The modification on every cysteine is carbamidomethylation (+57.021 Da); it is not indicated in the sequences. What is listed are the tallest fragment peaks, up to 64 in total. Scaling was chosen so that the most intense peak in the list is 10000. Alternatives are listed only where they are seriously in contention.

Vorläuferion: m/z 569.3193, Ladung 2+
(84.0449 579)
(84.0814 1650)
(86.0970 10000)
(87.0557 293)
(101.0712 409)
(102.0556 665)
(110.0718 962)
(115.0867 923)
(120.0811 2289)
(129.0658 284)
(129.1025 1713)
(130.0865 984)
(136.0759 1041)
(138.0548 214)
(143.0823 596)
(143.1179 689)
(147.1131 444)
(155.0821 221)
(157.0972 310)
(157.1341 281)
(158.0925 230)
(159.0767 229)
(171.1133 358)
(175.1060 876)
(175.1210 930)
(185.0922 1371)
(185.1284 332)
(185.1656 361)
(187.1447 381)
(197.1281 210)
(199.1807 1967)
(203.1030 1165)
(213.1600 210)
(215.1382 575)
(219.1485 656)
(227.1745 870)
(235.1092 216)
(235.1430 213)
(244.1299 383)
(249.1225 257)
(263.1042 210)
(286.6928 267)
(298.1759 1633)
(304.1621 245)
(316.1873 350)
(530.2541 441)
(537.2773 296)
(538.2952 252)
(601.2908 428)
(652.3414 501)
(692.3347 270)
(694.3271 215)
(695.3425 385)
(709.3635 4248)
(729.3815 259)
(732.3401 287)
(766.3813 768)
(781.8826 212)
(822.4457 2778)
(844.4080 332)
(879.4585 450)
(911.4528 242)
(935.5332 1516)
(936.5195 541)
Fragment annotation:
175.1210: y1 +R
538.2952: y4 +SIY
652.3414: y5 +N
709.3635: y6 +G
822.4457: y7 +I
935.5332: y8 +L
203.1030: b2 +TT
316.1873: b3 +L
158.0925: y1-NH3
692.3347: y6-NH3
185.0922: b2-H2O
298.1759: b3-H2O
175.1060: a2
143.1179: int(IG-CO)
171.1133: int(IG)
187.1447: int(TL-CO)
197.1281: int(TL-H2O)
199.1807: int(LI-CO)
215.1382: int(TL)
227.1745: int(LI)
86.0970: imm. L/I
87.0557: imm. N
136.0759: imm. Y
Likeliest peptide: TTLIGNSIYR - 0.99
Chemical formula: C50H84N14O16 | Calculated monoisotopic mass: 1136.6190 Da | Explained intensity: 61% | Cleavages seen: 6 of 9 | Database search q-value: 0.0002 | Protein match: Arginine--tRNA ligase (argS, B0MH50) | Protein positions: 131-140 | Organism: Anaerostipes caccae | Neutral mass: 1136.624 Da | Order taken from the database: S7-Y9

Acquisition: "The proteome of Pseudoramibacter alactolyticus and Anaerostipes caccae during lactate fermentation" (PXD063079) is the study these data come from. The study's record names Anaerostipes caccae and Pseudoramibacter alactolyticus. Experimental condition: material: cells; time: mid-exponential phase. Digestion: trypsin. Fragmentation: HCD; instrument: Q Exactive.